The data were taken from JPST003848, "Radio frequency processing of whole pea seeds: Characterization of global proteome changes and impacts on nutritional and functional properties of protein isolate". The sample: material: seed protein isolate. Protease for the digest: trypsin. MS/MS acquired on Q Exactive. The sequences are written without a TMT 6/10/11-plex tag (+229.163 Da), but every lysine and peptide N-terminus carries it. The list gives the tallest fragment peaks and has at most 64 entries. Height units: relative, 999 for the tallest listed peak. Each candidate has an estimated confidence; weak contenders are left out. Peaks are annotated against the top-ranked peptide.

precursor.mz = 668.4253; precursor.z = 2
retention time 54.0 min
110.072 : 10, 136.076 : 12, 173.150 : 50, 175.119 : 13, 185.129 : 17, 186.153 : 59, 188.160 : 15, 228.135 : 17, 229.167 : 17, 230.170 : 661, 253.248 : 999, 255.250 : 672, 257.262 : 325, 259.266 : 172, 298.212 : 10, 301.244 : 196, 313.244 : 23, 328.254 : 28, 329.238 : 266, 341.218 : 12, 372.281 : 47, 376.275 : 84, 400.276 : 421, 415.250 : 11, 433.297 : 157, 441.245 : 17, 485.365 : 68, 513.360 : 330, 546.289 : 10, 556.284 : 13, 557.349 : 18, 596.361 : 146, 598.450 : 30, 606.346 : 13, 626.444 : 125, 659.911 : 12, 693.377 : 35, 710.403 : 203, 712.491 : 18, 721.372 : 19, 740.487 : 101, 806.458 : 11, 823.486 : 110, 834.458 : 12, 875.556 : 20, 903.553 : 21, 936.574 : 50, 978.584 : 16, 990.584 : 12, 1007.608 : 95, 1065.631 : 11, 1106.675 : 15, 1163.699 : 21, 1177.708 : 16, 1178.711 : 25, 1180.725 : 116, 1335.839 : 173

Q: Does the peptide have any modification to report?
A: None.

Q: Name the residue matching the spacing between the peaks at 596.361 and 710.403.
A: It works out to 114.042, which fits asparagine (N) (residue mass 114.043).

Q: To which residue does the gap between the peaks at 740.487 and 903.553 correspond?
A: The gap comes to 163.066. The residue that fits is tyrosine (Y), residue mass 163.063.

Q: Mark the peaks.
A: y1 = 376.275 | y2 = 433.297 | y3 = 596.361 | y4 = 710.403 | y5 = 823.486 | y6 = 936.574 | y7 = 1007.608 | b1 = 329.238 | b2 = 400.276 | b3 = 513.360 | b4 = 626.444 | b5 = 740.487 | b6 = 903.553 | y4-NH3 = 693.377 | y5-NH3 = 806.458 | y7-NH3 = 990.584 | a1 = 301.244 | a2 = 372.281 | a3 = 485.365 | a4 = 598.450 | a5 = 712.491 | a6 = 875.556 | prec-NH3(2+) = 659.911 | prec = 1335.839 | int(AL) = 185.129 | int(IN) = 228.135 | int(ALI) = 298.212 | int(LIN) = 341.218 | imm. Y = 136.076 | intact tag = 230.170

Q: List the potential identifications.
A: VALINYGK
Reliability: 99%

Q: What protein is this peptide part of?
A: Large ribosomal subunit protein eL14 (P55844, Pisum sativum), residues 12 to 19 (not unique: other genes encoding it, 1).